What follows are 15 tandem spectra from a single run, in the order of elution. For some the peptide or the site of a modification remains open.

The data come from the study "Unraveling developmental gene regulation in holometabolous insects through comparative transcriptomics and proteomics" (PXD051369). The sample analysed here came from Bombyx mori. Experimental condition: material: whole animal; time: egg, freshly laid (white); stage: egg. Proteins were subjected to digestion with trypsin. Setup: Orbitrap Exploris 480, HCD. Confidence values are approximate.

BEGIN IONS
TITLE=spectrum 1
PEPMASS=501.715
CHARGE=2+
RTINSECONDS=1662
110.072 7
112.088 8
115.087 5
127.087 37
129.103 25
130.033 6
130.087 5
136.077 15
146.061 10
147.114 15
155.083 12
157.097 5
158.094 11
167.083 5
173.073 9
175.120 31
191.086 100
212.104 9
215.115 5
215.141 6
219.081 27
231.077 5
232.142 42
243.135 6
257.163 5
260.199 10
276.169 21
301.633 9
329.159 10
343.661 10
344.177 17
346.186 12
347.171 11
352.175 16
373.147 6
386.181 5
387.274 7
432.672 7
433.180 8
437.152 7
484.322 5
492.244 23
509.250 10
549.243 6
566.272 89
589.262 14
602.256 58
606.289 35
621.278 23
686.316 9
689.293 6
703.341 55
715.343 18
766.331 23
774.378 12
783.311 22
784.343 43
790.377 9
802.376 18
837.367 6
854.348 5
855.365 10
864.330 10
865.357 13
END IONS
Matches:
  M[Oxidation]SW[Oxidation]GYNGR	40%
  another sequence or form	60%
Precursor neutral mass: 1001.415 Da
Fragment ions:
mz,ion
112.088,imm. R-NH3
136.077,imm. Y
158.094,y1-NH3
175.120,y1
215.115,y2-NH3
232.142,y2
329.159,y3-NH3
346.186,y3
437.152,b3
509.250,y4
549.243,y5-NH3
566.272,y5
837.367,y7-H2O

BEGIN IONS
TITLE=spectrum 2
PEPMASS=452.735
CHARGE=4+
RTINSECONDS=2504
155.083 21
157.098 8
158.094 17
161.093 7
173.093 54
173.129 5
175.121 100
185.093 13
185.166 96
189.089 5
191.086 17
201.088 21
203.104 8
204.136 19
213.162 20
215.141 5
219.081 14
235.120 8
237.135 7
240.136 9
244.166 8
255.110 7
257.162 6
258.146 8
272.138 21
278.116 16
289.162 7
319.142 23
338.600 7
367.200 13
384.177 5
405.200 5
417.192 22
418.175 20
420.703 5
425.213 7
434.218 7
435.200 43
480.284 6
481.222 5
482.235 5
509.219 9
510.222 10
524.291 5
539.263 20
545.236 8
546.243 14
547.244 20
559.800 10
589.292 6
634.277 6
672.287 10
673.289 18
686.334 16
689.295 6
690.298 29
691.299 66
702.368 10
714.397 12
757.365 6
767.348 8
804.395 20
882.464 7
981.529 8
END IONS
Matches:
  AETTSTVHVHQHLYGK	40%
  another sequence or form	60%
Precursor neutral mass: 1806.911 Da
Fragment ions:
mz,ion
173.093,a2
201.088,b2
204.136,y2
367.200,y3
405.200,b8-H2O++
480.284,y4
559.800,y9++
882.464,y7
981.529,y8

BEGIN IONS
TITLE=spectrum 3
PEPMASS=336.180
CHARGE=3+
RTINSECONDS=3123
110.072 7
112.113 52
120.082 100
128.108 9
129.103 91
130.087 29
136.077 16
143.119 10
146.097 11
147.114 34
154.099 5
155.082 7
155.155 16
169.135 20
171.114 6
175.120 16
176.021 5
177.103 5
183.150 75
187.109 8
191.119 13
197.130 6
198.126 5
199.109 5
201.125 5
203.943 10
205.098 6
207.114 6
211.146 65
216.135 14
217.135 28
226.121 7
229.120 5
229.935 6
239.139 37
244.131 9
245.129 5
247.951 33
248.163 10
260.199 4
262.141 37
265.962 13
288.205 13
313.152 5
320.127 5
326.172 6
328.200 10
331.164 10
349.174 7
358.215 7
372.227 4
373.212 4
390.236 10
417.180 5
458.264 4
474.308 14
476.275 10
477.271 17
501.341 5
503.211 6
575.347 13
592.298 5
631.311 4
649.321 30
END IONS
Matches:
  [Delta:H(2)C(2)]-IAFGDSKDK	85%
  another sequence or form	15%
Bonds covered: 7 of 8
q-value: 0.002
Precursor neutral mass: 1005.518 Da
Order not shown by the fragments: I1-A2
Fragment ions:
mz,ion
112.113,a1
120.082,imm. F
129.103,y1-H2O
130.087,y1-NH3
147.114,y1
177.103,int(FG-CO)
183.150,a2
187.109,y3-NH3++
198.126,int(SK-H2O)
205.098,int(FG)
211.146,b2
216.135,int(SK)
239.139,y4++
244.131,y2-H2O
262.141,y2
313.152,int(DSK-H2O)
320.127,int(FGD)
331.164,int(DSK)
358.215,b3
372.227,y3-H2O
373.212,y3-NH3
390.236,y3
477.271,y4
592.298,y5
631.311,y6-H2O
649.321,y6

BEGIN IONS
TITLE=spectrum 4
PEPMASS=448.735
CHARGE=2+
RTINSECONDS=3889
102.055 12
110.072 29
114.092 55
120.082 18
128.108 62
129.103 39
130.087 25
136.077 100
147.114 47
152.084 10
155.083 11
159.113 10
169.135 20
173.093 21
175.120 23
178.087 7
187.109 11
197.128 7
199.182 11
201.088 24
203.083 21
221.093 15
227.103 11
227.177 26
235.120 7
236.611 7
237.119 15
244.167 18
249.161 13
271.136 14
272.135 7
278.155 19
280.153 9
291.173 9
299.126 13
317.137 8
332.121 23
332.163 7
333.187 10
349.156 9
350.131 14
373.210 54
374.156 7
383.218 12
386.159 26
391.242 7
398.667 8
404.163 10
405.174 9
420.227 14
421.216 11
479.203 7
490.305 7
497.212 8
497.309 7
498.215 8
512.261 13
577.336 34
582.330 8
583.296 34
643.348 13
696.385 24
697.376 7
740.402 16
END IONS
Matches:
  AELAEHAR	85%
  another sequence or form	15%
Molecular formula: C37H61N13O13
Bonds covered: 5 of 7
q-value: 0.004
Precursor neutral mass: 895.455 Da
Order not shown by the fragments: A1-E2, H6-A7
Fragment ions:
mz,ion
102.055,imm. E
110.072,imm. H
173.093,a2
175.120,y1
201.088,b2
383.218,y3
512.261,y4
583.296,y5
696.385,y6

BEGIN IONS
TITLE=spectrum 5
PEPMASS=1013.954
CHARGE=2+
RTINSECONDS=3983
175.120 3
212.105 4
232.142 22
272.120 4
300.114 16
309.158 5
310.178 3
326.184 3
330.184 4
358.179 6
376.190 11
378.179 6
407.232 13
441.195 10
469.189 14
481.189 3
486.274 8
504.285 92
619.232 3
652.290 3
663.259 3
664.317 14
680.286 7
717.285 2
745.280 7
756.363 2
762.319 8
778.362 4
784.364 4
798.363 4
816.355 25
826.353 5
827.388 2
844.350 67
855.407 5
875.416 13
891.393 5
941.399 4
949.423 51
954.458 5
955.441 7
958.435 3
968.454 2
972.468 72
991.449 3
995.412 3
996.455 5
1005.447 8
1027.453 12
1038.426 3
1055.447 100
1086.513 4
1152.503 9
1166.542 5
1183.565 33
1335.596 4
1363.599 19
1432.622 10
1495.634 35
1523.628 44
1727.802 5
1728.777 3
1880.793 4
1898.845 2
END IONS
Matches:
  C[Pyro-carbamidomethyl]RPTC[Carbamidomethyl]SVPNPPNC[Carbamidomethyl]PPYK	75%
  another sequence or form	25%
Precursor neutral mass: 2025.893 Da
Fragment ions:
mz,ion
212.105,int(PN)
272.120,a2
300.114,b2
309.158,int(PNP)
310.178,y2
358.179,int(PPY)
407.232,y3
469.189,int(PPNC[Carbamidomethyl])
481.189,b4-NH3
486.274,y4-H2O
504.285,y4
664.317,y5
680.286,int(PNPPNC[Carbamidomethyl])
717.285,a6
745.280,b6
762.319,b13++
778.362,y6
816.355,a7
844.350,b7
875.416,y7
941.399,b8
955.441,y8-NH3
972.468,y8
1005.447,p-NH3++
1027.453,a9
1038.426,b9-NH3
1055.447,b9
1086.513,y9
1152.503,b10
1166.542,y10-NH3
1183.565,y10
1335.596,a12
1363.599,b12
1495.634,a13
1523.628,b13
1727.802,y15
1880.793,b16

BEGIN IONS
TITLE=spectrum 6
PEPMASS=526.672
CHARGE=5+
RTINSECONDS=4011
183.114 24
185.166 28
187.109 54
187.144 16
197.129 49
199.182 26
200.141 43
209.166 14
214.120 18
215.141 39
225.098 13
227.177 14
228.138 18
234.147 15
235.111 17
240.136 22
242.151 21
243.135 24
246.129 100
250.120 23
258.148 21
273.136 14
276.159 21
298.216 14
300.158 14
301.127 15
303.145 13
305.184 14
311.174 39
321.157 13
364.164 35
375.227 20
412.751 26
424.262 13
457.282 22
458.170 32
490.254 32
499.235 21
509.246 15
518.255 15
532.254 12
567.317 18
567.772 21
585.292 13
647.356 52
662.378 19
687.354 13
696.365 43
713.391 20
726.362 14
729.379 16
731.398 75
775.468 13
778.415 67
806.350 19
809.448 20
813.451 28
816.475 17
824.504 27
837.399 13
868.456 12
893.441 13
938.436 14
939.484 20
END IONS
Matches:
  VSAPVNLYHSHDAWLAHP[Oxidation]KDVEK	40%
  another sequence or form	60%
Precursor neutral mass: 2628.324 Da
Fragment ions:
mz,ion
187.109,b2
240.136,b3-H2O
258.148,b3
276.159,y2
311.174,int(PVN)
375.227,y3
424.262,int(PVNL)
490.254,y4
585.292,int(P[Oxidation]KDVE)
713.391,y6-H2O
731.398,y6
837.399,b15-NH3++
868.456,y7
893.441,y15++
939.484,y8

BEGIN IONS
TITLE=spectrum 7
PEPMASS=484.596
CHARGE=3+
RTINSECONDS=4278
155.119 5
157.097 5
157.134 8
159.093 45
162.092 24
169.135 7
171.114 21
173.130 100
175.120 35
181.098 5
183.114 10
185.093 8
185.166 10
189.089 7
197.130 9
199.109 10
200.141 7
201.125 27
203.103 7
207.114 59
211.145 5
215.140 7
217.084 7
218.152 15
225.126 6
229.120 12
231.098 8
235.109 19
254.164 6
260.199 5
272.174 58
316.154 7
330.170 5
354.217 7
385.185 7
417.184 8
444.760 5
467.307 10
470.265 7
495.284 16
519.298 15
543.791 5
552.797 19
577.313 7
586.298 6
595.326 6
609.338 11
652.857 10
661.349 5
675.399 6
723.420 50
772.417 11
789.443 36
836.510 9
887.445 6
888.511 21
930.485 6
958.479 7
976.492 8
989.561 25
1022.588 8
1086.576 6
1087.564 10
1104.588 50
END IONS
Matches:
  FSIDTVNRPGFAK	99%
Molecular formula: C66H102N18O19
Bonds covered: 10 of 12
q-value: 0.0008
Precursor neutral mass: 1450.766 Da
Order not shown by the fragments: P9-G10, A12-K13
Fragment ions:
mz,ion
183.114,y3++
200.141,y2-H2O
201.125,y2-NH3
207.114,a2
218.152,y2
235.109,b2
316.154,int(SID)
330.170,int(IDT)
444.760,y8++
495.284,y9++
519.298,y5
543.791,y10-H2O++
552.797,y10++
609.338,y11++
652.857,y12++
675.399,y6
772.417,y7-NH3
789.443,y7
888.511,y8
989.561,y9
1086.576,y10-H2O
1087.564,b10
1104.588,y10

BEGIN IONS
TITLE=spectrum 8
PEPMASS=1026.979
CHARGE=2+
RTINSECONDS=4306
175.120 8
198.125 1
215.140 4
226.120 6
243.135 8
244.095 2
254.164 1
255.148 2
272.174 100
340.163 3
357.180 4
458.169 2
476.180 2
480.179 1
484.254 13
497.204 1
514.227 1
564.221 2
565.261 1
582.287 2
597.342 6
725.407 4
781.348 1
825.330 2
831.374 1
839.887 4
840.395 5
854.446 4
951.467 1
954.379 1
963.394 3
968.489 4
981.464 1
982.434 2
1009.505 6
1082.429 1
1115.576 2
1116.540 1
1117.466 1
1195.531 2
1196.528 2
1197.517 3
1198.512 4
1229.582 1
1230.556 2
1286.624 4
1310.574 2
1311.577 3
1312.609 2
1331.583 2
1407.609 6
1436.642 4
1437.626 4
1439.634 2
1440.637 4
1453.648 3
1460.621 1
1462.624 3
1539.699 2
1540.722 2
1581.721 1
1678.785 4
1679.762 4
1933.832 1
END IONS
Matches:
  VGNNEVELSEAEAEQYDR via the M+1 peak	75%
  another sequence or form	25%
Precursor neutral mass: 2051.943 Da (M+1 peak)
Fragment ions:
mz,ion
175.120,y1
497.204,b5-NH3
514.227,b5
781.348,y6
1197.517,y10
1198.512,y10 13C
1310.574,y11
1311.577,y11 13C
1439.634,y12
1440.637,y12 13C
1453.648,b14-H2O
1581.721,b15-H2O

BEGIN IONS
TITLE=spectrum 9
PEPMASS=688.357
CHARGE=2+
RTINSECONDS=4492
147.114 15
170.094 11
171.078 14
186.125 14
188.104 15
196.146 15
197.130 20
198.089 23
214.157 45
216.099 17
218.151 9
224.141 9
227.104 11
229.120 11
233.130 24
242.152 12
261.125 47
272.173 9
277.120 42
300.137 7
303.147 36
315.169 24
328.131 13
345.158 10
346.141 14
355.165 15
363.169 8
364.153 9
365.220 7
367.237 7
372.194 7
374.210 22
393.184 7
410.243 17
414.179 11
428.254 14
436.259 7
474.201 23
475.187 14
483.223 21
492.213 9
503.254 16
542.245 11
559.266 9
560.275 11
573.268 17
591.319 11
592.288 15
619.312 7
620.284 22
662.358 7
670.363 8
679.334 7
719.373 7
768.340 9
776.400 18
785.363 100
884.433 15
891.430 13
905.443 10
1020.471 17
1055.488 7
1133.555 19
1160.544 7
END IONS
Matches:
  QILDEGGPEAFAK via the M+1 peak	99%
Molecular formula: C61H95N15O21
Bonds covered: 10 of 12
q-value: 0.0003
Precursor neutral mass: 1374.699 Da (M+1 peak)
Order not shown by the fragments: Q1-I2, P8-E9
Fragment ions:
mz,ion
147.114,y1
214.157,a2
218.151,y2
224.141,b2-H2O
242.152,b2
365.220,y3
436.259,y4
662.358,y6
679.334,p-NH3++
719.373,y7
776.400,y8
905.443,y9
1020.471,y10
1133.555,y11

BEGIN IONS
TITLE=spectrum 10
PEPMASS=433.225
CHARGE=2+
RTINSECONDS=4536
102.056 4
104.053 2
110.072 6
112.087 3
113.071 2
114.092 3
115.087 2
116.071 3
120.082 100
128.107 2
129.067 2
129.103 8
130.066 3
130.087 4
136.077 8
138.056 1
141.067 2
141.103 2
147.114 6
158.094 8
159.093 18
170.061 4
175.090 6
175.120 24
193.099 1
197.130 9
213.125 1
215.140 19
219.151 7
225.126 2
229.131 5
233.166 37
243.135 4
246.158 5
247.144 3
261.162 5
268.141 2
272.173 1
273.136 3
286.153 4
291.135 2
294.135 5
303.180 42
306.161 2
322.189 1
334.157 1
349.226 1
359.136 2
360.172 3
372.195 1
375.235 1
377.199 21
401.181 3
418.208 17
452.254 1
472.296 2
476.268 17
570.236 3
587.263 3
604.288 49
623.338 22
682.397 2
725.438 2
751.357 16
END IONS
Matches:
  LFWDGAR via the M+1 peak	99%
Molecular formula: C41H57N11O10
Bonds covered: 6 of 6
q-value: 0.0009
Precursor neutral mass: 864.435 Da (M+1 peak)
Order not shown by the fragments: none
Fragment ions:
mz,ion
112.087,imm. R-NH3
120.082,imm. F
129.067,int(GA)
158.094,y1-NH3
159.093,imm. W
175.120,y1
229.131,y2-NH3
233.166,a2
246.158,y2
261.162,b2
286.153,y3-NH3
294.135,y5-NH3++
303.180,y3
306.161,int(FW-CO)
334.157,int(FW)
359.136,int(WDG)
401.181,y4-NH3
418.208,y4
587.263,y5-NH3
604.288,y5
751.357,y6

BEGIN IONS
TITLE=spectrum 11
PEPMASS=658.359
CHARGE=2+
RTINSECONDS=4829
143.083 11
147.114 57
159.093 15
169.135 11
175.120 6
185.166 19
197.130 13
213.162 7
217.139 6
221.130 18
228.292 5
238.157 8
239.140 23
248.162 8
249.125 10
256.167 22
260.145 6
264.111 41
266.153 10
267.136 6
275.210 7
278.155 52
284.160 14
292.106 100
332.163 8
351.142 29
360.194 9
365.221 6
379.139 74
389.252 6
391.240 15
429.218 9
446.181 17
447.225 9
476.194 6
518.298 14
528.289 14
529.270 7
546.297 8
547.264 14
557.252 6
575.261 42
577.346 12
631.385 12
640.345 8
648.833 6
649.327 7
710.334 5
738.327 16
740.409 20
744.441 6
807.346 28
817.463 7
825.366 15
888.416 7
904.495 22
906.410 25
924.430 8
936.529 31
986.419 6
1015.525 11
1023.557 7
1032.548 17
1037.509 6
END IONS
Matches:
  [Acetyl]-QIQSWIENKK	70%
  another sequence or form	30%
Precursor neutral mass: 1314.703 Da
Fragment ions:
mz,ion
143.083,a1
147.114,y1
159.093,imm. W
256.167,a2
266.153,b2-H2O
267.136,b2-NH3
275.210,y2
284.160,b2
389.252,y3
429.218,int(WIE)
518.298,y4
631.385,y5
817.463,y6
904.495,y7
1015.525,y8-NH3
1032.548,y8

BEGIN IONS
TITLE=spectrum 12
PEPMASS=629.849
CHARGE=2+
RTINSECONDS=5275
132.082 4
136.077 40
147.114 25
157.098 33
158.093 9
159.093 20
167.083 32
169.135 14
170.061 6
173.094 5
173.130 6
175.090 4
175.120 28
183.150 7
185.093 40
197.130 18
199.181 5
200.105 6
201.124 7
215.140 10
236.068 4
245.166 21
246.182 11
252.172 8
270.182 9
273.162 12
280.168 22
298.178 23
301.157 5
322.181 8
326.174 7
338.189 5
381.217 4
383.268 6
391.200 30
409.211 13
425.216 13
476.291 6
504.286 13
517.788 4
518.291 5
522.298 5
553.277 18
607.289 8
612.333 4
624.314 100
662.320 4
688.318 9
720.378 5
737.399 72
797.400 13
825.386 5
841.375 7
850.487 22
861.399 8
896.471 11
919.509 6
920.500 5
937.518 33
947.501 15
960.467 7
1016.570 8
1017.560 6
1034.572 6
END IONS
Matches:
  [Glu->pyro-Glu]-ELPSLIAQSYR	75%
  another sequence or form	25%
Precursor neutral mass: 1257.683 Da
Fragment ions:
mz,ion
136.077,imm. Y
157.098,int(PS-CO)
158.093,y1-NH3
167.083,int(PS-H2O)
173.130,int(SL-CO)
175.120,y1
185.093,int(PS)
197.130,a2
200.105,int(AQ)
201.124,int(SL)
280.168,int(LPS-H2O)
298.178,int(LPS)
322.181,b3
338.189,y2
381.217,a4
391.200,b4-H2O
409.211,b4
425.216,y3
504.286,b5-H2O
517.788,y9++
518.291,y9++ 13C
522.298,b5
553.277,y4
607.289,y5-NH3
624.314,y5
720.378,y6-NH3
737.399,y6
850.487,y7
919.509,y8-H2O
920.500,y8-NH3
937.518,y8
1016.570,y9-H2O
1034.572,y9

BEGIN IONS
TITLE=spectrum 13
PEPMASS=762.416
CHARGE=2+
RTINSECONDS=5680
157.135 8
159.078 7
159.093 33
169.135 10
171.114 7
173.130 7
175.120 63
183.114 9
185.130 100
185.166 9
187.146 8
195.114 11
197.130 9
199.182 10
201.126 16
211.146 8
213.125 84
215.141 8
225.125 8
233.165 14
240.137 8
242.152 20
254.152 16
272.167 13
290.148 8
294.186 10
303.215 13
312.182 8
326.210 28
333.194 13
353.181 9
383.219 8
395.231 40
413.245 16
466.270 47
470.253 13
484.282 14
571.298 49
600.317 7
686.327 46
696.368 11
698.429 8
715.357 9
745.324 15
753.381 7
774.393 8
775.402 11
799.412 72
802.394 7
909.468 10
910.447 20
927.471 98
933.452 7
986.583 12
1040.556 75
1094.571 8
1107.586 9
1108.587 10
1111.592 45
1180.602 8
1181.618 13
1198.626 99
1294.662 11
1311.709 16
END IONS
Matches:
  [Acetyl]-GLISALQLDTSAHR	90%
Molecular formula: C65H110N20O22
Bonds covered: 12 of 13
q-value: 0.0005
Precursor neutral mass: 1522.817 Da
Order not shown by the fragments: G1-L2
Fragment ions:
mz,ion
159.078,int(SA)
173.130,int(IS-CO)
175.120,y1
183.114,int(IS-H2O)
185.130,a2
195.114,b2-H2O
201.126,int(IS)
213.125,b2
242.152,int(LQ)
312.182,y2
326.210,b3
383.219,y3
395.231,b4-H2O
413.245,b4
466.270,b5-H2O
470.253,y4
484.282,b5
571.298,y5
686.327,y6
799.412,y7
909.468,y8-H2O
910.447,y8-NH3
927.471,y8
1040.556,y9
1094.571,y10-NH3
1111.592,y10
1198.626,y11
1311.709,y12

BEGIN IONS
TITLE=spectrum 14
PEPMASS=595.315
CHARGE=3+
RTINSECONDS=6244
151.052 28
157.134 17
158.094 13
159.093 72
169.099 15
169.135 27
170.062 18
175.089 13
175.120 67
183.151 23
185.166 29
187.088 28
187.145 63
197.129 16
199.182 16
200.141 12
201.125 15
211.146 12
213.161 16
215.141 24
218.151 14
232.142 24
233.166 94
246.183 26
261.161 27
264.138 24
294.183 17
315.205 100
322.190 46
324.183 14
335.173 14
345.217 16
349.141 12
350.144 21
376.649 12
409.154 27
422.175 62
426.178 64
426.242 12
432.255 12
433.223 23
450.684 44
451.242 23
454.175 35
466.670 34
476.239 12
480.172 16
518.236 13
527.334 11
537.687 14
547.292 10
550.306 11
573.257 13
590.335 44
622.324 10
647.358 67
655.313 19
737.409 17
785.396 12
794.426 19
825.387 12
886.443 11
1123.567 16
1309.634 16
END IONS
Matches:
  IVALC[Carbamidomethyl]PELTYTAMTAK via the M+2 peak	70%
  another sequence or form	30%
Precursor neutral mass: 1782.923 Da (M+2 peak)
Fragment ions:
mz,ion
185.166,a2
200.141,y2-H2O
201.125,y2-NH3
213.161,b2
218.151,y2
622.324,y6
785.396,y7
886.443,y8

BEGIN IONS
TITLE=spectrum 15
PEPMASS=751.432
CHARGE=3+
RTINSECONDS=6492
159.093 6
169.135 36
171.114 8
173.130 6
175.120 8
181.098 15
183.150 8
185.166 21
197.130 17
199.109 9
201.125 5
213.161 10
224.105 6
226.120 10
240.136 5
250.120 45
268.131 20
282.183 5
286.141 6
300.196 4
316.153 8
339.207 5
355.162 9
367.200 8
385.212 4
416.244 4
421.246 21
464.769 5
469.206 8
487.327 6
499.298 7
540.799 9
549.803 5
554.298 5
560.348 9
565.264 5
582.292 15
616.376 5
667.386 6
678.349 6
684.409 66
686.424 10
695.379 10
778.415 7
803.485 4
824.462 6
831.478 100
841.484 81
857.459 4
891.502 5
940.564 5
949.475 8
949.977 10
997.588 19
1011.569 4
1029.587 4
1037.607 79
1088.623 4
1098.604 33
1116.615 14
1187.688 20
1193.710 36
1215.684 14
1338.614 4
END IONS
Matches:
  RIVSLDFPTSVPVPQENLIK	99%
Molecular formula: C103H170N26O30
Bonds covered: 9 of 19
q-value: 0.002
Precursor neutral mass: 2251.274 Da
Order not shown by the fragments: R1-D6, P12-V13, P14-Q15, N17-K20
Fragment ions:
mz,ion
169.135,int(VP-CO)
171.114,int(PT-CO)
173.130,int(SL-CO)
181.098,int(PT-H2O)
185.166,int(IV-CO)
197.130,int(VP)
199.109,int(PT)
201.125,int(SL)
213.161,int(IV)
226.120,int(PQ)
268.131,int(PTS-H2O)
282.183,int(IVS-H2O)
286.141,int(PTS)
300.196,int(IVS)
316.153,int(SLD)
355.162,int(PQE)
385.212,int(PTSV)
416.244,b7++
421.246,y7++
464.769,b8++
469.206,int(PQEN)
487.327,y4
549.803,b10-H2O++
582.292,int(PQENL)
616.376,y5
667.386,b6-NH3
684.409,b6
695.379,int(PQENLI)
803.485,a7
824.462,y7-NH3
831.478,b7
841.484,y7
1011.569,b9-H2O
1029.587,b9
1037.607,y9
1088.623,a10
1098.604,b10-H2O
1116.615,b10
1187.688,a11
1215.684,b11